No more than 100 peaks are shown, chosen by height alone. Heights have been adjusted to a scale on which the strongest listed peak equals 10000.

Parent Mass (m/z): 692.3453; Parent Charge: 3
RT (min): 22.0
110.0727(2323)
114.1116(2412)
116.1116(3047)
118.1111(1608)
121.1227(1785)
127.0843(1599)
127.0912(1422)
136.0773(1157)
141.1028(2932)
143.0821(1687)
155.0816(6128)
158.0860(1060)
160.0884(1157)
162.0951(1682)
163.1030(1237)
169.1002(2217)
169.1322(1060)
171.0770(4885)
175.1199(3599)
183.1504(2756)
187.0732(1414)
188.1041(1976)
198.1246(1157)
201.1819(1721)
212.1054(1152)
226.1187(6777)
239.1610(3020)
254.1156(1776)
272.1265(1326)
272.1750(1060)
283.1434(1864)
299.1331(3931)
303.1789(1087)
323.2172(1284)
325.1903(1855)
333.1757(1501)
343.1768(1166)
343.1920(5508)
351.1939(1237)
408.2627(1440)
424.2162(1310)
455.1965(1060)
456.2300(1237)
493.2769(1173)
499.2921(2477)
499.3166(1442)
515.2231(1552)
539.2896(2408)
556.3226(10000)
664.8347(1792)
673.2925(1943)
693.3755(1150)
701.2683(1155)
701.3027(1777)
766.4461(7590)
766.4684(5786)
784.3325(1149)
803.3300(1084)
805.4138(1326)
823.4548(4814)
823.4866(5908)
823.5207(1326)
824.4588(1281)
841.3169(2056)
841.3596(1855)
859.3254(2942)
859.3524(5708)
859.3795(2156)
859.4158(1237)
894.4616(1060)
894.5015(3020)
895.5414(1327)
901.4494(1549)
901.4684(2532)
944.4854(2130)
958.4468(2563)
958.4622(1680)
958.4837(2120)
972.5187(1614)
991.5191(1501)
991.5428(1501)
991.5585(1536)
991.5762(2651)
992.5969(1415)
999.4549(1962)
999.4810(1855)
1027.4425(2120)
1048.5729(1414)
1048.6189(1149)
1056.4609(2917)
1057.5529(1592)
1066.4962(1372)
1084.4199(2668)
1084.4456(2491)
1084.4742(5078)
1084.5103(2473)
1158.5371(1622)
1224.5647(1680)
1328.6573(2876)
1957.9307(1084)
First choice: unknown
Observed mass: 2074.014 Da

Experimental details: The sample was sourced from Felis catus. Conditions of this sample: time: 7 days post-infection. The sample was digested using trypsin. Data acquired on TripleTOF 5600.